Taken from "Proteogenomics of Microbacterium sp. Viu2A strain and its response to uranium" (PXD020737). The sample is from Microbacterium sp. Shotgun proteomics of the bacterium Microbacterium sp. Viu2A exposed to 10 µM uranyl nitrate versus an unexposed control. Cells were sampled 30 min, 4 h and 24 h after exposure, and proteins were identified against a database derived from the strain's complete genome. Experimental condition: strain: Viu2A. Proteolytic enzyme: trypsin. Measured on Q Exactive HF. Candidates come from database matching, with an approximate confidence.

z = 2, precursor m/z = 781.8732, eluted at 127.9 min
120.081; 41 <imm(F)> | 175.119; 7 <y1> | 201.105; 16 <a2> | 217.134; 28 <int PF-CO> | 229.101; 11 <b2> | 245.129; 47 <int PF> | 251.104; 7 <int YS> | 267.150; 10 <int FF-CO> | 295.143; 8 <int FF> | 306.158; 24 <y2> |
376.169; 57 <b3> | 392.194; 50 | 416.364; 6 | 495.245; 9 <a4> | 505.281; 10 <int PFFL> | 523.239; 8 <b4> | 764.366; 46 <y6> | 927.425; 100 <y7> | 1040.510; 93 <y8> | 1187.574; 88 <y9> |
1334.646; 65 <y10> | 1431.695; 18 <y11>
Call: MPFFLYSLEEMR
Confidence: 99%
Molecular formula: C73H107N15O19S2
Error: +0.6 ppm
Bonds covered: 8 of 11
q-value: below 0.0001
Stretches of unproven order: S7-E10